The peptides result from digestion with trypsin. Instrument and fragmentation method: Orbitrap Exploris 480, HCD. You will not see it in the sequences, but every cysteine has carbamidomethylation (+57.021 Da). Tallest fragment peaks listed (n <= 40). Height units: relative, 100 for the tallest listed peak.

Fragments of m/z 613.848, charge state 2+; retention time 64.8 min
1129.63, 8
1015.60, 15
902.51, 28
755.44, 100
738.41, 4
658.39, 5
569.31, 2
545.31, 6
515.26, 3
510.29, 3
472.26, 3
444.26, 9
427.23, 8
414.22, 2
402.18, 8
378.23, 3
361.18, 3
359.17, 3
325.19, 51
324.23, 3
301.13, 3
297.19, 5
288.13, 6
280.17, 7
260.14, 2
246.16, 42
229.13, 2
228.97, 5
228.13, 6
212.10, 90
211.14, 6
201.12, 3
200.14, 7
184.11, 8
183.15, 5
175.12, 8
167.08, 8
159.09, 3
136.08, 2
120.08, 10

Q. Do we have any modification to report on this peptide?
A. No, none.

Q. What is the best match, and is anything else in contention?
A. PNLFPILADAR (90%); PNIFPLLADAR (5%)

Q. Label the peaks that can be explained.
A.
- 755.44: y(7)
- 212.10: b(2)
- 325.19: b(3)
- 246.16: y(2)
- 902.51: y(8)
- 1015.60: y(9)
- 120.08: imm(F)
- 444.26: a(4)
- 175.12: y(1)
- 184.11: a(2)
- 1129.63: y(10)
- 200.14: int(NL-CO)
- 228.13: int(NL)
- 211.14: int(PI)
- 545.31: y(5)
- 183.15: int(PI-CO)
- 658.39: y(6)
- 297.19: a(3)
- 738.41: y(7)-NH3
- 472.26: b(4)
- 510.29: int(PILAD)
- 324.23: int(PIL)
- 361.18: y(3)
- 378.23: y(7)++
- 229.13: y(2)-NH3
- 569.31: b(5)

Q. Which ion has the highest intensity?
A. That's y(7) at m/z 755.44, in other words the last 7 residues (PILADAR), charge 1+.